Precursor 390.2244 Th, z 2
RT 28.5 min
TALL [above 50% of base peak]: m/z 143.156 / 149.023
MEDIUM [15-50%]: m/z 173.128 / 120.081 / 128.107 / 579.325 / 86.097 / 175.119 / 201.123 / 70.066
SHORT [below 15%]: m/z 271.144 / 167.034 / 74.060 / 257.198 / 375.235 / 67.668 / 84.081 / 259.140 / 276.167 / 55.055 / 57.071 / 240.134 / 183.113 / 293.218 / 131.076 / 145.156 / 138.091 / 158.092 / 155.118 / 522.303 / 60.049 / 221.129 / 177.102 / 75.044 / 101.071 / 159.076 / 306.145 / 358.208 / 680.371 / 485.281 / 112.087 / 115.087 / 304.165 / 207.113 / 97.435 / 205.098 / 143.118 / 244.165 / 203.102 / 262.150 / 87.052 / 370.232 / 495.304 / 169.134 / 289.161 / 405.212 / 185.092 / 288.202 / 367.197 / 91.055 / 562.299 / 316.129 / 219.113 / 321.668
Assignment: VTGFVTR
ID confidence: 0.99
Theoretical neutral mass: 778.4337 Da; Intensity explained: 34%; Neutral mass: 778.434 Da; Order not shown by the fragments: none
Fragment annotation:
immonium T: 74.060
immonium R-NH3: 112.087
immonium F: 120.081
y1-NH3: 158.092
a2: 173.128
y1: 175.119
b2-H2O: 183.113
b2: 201.123
b3-H2O: 240.134
y2-NH3: 259.140
y2: 276.167
int. GFV: 304.165
int. TGF: 306.145
y3-NH3: 358.208
y3: 375.235
b4: 405.212
y4: 522.303
y5-NH3: 562.299
y5: 579.325
y6: 680.371

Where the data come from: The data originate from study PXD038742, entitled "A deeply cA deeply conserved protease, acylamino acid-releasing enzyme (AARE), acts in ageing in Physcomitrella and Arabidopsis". Sample conditions: organism: Physcomitrella patens. Protein digestion was performed with trypsin. Run on Q Exactive.